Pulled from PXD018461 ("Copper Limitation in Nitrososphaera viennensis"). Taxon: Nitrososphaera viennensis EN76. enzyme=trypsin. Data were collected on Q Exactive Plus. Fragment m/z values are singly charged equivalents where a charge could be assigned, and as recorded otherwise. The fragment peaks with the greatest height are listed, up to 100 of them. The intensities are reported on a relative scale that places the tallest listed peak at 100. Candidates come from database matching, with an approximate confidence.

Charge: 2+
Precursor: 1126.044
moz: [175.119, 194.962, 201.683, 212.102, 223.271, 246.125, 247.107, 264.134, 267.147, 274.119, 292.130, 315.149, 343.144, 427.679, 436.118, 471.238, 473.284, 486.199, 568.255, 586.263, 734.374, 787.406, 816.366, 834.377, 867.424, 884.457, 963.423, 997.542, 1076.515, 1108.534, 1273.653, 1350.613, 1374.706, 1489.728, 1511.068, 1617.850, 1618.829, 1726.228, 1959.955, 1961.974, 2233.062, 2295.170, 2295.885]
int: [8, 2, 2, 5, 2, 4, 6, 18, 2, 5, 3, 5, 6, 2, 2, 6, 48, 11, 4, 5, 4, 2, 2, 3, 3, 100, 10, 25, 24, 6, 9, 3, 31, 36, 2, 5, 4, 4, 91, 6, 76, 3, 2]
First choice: QYPGGMKDTFELPQADANIR - 99%
PTMs: none
Intensity explained: 70%
Protein: DNA-directed RNA polymerase subunit beta (rpoB, A0A060HG39)
Location: 727-746
Precursor neutral mass: 2250.073 Da
Order not fixed by the main ion series: Q1-Y2, P3-K7, F10-E11, Q14-D16, A17-I19
Peak identities:
ion	m/z
y1 +R	175.119
y4 +ANI	473.284
y7 +QAD	787.406
y8 +P	884.457
y9 +L	997.542
y11 +FE	1273.653
y12 +T	1374.706
y13 +D	1489.728
y18	1959.955
b2 +QY	292.130
y8-NH3	867.424
b2-H2O	274.119
b5-NH3	486.199
b12-NH3	1350.613
a2	264.134
int(PGG)	212.102
int(PGGM)	343.144
int(PGGMK)	471.238
int(PGGMKD)	586.263